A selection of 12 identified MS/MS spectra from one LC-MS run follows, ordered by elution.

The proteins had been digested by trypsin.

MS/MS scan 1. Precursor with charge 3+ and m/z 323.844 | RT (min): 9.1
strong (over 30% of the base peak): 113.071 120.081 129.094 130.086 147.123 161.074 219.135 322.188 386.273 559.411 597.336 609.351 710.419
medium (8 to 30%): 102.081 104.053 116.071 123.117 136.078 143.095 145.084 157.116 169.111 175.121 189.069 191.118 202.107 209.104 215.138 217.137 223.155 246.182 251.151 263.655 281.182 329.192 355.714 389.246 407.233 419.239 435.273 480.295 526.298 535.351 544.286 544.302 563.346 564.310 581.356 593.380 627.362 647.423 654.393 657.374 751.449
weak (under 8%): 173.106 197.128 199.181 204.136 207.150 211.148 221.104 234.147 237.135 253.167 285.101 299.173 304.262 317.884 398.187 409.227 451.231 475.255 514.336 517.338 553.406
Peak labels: y3 389.246; y4 526.298; y4++ 263.655; y5 597.336; y5++ 299.173; y6 710.419; y6++ 355.714; y1-NH3 130.086; immonium M 104.053
Assignment: AGMLAHLEK (confidence 0.90)

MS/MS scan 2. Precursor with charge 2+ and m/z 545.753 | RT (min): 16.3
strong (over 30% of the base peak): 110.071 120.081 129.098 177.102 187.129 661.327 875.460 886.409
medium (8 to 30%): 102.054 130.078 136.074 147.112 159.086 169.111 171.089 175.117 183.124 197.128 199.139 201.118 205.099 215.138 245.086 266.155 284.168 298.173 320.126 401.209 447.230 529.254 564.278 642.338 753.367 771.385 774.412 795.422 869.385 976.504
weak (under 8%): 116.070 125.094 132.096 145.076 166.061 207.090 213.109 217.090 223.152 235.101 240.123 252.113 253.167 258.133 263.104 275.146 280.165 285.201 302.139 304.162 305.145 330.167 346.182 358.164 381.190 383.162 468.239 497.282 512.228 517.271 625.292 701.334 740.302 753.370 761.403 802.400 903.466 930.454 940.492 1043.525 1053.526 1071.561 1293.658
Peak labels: y1 147.112; y2 284.168; y4 529.254; y5 642.338; y6 771.385; y7 886.409; b2 205.099; b3 320.126; y3-NH3 381.190; y4-NH3 512.228; y6-H2O 753.370; y7-NH3 869.385; a2 177.102; int(FD) 263.104; int(DEL) 358.164; immonium E 102.054; immonium H 110.071; immonium F 120.081
Assignment: GFDELMNHK (confidence 0.99)

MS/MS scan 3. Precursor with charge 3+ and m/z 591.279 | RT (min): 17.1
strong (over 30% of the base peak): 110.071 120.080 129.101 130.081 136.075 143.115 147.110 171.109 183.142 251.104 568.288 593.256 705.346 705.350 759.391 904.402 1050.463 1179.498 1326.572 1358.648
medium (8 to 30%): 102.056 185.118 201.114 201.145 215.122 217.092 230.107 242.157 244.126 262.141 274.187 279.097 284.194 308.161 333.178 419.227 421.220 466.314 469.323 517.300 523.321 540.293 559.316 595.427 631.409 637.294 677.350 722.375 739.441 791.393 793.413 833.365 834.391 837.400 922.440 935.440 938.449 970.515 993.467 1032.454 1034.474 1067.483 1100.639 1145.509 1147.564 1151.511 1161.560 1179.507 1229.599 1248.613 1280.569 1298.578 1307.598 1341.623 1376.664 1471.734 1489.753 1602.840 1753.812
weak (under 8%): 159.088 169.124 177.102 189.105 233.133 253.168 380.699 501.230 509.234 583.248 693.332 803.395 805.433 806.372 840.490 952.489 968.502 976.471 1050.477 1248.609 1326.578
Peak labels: y2 262.141; y3 333.178; y6 722.375; y7 837.400; y8 938.449; y9 1067.483; b3 421.220; b4 568.288; b5 705.346; b6 834.391; b7 935.440; b8 1050.463; b9 1179.507; b10 1326.572; y4-NH3++ 215.122; b8-H2O 1032.454; a4 540.293; a5 677.350; a9 1151.511; a10 1298.578; immonium E 102.056; immonium H 110.071; immonium F 120.080; immonium Y 136.075
Assignment: RTYFHETDEFIADK (confidence 0.99)

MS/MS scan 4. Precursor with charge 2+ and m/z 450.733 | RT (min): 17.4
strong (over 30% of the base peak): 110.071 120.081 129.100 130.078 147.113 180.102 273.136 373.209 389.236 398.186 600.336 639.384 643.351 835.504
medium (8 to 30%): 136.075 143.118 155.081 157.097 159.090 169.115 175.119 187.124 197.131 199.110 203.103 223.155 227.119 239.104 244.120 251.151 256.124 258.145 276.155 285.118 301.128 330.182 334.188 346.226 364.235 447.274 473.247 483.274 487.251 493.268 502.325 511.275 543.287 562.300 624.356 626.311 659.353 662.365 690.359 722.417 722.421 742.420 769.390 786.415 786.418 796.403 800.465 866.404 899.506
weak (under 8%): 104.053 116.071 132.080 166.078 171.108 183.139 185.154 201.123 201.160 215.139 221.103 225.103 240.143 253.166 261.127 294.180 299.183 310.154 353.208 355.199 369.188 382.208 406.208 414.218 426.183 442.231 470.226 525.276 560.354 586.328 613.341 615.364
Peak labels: y1 147.113; y2 276.155; y3 373.209; y4 487.251; y5 600.336; y6 786.415; b2 301.128; b3 414.218; y2-H2O 258.145; y3-H2O 355.199; y4-NH3 470.226; y6-NH3 769.390; a2 273.136; immonium W 159.090
Assignment: NWLNPEK (confidence 0.99)

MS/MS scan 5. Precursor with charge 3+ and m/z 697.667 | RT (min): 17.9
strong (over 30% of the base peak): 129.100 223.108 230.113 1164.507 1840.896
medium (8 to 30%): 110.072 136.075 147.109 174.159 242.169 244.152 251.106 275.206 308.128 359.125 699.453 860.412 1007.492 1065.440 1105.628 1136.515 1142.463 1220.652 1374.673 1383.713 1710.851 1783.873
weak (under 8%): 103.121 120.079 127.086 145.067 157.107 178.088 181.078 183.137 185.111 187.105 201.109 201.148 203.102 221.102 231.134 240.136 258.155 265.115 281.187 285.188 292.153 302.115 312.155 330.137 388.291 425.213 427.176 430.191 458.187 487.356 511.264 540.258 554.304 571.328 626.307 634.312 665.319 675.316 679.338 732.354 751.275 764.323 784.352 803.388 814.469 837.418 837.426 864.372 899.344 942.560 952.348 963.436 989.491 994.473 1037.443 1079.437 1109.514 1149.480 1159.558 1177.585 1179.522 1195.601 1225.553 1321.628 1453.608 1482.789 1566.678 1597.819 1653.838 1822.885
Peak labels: y2 275.206; y3 388.291; y4 487.356; y7 814.469; y8 942.560; y9 1105.628; y10 1220.652; y11 1383.713; y12 1482.789; y13 1597.819; y15 1783.873; y16 1840.896; b2 251.106; b3 308.128; y16-H2O 1822.885; a2 223.108; int(PDV) 312.155; immonium Y 136.075
Assignment: SYGADDVYDYKDPDVIKK (confidence 0.99)

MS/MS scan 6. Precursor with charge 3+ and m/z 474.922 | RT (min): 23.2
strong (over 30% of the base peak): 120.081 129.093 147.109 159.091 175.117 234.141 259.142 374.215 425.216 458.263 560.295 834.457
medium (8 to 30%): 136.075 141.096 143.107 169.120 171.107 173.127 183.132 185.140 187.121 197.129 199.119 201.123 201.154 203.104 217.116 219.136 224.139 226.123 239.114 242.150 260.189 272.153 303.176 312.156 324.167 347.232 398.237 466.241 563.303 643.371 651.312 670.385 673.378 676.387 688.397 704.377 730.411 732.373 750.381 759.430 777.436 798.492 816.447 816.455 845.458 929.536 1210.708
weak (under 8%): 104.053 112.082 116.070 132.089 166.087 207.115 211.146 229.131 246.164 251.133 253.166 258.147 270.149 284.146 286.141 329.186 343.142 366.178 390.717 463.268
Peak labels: y1 175.117; y2 303.176; y3 374.215; y4 560.295; y5 673.378; b3 324.167; b4 425.216; b6 651.312; b7 750.381; b7-H2O 732.373; b8-H2O 845.458; immonium W 159.091
Assignment: SVHTPEVLWAQR (confidence 0.99)

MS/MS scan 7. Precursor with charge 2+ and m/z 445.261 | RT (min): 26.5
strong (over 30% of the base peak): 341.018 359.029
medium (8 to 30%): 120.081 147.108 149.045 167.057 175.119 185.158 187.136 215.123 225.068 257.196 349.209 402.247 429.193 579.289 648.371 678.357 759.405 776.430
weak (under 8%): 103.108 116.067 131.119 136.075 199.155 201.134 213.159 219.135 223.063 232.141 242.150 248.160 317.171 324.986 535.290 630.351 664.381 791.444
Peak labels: y2 248.160; y3 349.209; y4 535.290; y5 648.371; y6 776.430; b2 242.150; y6-NH3 759.405
Assignment: IQLWTTK (confidence 0.90)

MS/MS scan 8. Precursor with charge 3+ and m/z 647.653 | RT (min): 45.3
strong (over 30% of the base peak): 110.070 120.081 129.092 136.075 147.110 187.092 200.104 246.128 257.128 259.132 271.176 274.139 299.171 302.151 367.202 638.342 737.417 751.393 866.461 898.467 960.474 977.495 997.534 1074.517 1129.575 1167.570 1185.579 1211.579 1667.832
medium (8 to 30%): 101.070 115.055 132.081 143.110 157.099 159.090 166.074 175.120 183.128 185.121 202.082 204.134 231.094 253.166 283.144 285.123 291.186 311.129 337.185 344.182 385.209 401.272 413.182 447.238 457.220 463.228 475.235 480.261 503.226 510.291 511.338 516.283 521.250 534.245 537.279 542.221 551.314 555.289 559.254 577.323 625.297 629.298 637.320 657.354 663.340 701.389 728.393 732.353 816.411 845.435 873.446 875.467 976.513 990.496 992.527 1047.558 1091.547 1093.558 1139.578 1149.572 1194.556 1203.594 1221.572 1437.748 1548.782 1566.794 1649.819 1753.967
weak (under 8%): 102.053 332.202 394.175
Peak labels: y1 175.120; y6 701.389; y7 816.411; y8 873.446; y9 960.474; y10 1074.517; y11 1211.579; y13 1437.748; y14 1566.794; y15 1667.832; y2-NH3 271.176; y11-NH3 1194.556; y14-H2O 1548.782; y15-H2O 1649.819; a2 246.128; int(TEL) 344.182; immonium H 110.070; immonium W 159.090
Assignment: SWTELLHNSGDNADLIR (confidence 0.99)

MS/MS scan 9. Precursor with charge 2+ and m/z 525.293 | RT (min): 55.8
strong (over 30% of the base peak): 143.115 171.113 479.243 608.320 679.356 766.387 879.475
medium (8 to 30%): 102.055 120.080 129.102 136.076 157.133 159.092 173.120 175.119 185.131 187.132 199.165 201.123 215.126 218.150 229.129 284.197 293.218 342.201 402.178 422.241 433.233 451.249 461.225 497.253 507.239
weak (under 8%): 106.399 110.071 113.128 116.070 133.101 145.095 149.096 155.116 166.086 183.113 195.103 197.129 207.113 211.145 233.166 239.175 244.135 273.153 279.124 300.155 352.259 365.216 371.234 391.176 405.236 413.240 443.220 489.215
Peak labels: y2 218.150; y3 365.216; y4 422.241; y5 608.320; y6 679.356; y7 766.387; y8 879.475; b2 171.113; b3 284.197; y1-H2O 129.102; y2-NH3 201.123; int(WGF) 391.176; int(SAWG) 402.178; immonium F 120.080; immonium W 159.092
Assignment: GLLSAWGFAK (confidence 0.99)

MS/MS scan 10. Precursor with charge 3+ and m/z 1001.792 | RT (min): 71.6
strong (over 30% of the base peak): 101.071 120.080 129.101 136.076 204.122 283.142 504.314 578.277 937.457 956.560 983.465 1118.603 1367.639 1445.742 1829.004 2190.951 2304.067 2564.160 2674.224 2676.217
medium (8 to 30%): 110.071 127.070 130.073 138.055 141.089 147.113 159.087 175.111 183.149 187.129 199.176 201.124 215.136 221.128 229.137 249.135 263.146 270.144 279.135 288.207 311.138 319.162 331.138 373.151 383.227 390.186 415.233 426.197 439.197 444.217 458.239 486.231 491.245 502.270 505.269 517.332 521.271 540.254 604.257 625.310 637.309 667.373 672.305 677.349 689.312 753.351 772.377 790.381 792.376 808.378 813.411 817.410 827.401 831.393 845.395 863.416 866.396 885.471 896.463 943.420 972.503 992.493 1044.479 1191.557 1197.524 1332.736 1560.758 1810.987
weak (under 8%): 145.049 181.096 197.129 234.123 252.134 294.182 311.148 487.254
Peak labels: y1 147.113; y3 319.162; y5 491.245; y6 578.277; y7 677.349; y8 792.376; y11 1197.524; y13 1367.639; y16++ 845.395; y19 2190.951; y20 2304.067; b2 311.138; b3 439.197; y1-H2O 129.101; y24-NH3 2676.217; a2 283.142; immonium Q 101.071; immonium H 110.071; immonium F 120.080; immonium Y 136.076
Assignment: FYQGGFIWEWANHGIEFEDVSTADGK (confidence 0.99)

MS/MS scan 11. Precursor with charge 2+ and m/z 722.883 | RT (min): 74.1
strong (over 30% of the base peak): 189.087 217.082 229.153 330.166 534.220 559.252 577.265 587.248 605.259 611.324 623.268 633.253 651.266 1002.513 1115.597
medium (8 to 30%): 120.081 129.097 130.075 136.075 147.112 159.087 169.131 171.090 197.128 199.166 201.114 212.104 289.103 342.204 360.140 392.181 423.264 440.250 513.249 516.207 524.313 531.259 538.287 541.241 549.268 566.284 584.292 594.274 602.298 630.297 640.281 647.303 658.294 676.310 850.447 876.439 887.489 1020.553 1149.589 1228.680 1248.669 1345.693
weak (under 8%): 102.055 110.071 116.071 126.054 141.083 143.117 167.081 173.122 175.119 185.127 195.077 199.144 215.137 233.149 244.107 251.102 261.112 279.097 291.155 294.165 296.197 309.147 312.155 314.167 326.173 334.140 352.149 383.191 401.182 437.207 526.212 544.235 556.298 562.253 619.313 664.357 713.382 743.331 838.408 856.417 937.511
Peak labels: y1 147.112; y3 423.264; y4 524.313; y7 887.489; y8 1002.513; y9 1115.597; y10 1228.680; b2 217.082; b3 330.166; b3-H2O 312.155; a2 189.087; int(STY-H2O) 334.140; int(LLD) 342.204; int(STY) 352.149; int(LDY) 392.181; immonium E 102.055; immonium Y 136.075
Assignment: SELLDYLSTYIK (confidence 0.99)
Probably mixed in: VPVEGIWADIFAK, charge 2, m/z 722.89; its peaks: b2 197.128; b3 296.197; y7 850.447; y9 1020.553; y10 1149.589; y11 1248.669

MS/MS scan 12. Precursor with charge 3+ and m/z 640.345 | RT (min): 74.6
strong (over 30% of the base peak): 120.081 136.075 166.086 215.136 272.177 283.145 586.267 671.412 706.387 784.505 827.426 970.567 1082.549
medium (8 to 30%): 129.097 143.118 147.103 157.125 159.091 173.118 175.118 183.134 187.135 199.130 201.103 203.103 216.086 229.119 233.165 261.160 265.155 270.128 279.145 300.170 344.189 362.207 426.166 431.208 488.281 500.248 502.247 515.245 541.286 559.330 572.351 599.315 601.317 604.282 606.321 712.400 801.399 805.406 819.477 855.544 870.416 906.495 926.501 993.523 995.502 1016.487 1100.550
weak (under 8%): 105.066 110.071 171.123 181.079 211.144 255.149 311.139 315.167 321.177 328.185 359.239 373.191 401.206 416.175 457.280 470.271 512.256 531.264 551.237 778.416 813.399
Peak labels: y1 175.118; y3 359.239; y4 488.281; y5 559.330; y6 706.387; y7 819.477; y8 906.495; y9 993.523; b4 500.248; b5 599.315; b6 712.400; b7 827.426; b8 926.501; b10 1100.550; y4-H2O 470.271; b9-H2O 995.502; b10-H2O 1082.549; int(VEV) 328.185; immonium F 120.081
Assignment: DRVEVLDVSSIFAEAIR (confidence 0.99)
Probably mixed in: FYDAIVNALVR, charge 2, m/z 640.85; its peaks: b2 311.139; b3 426.166; y5 572.351; y7 784.505; y8 855.544; y9 970.567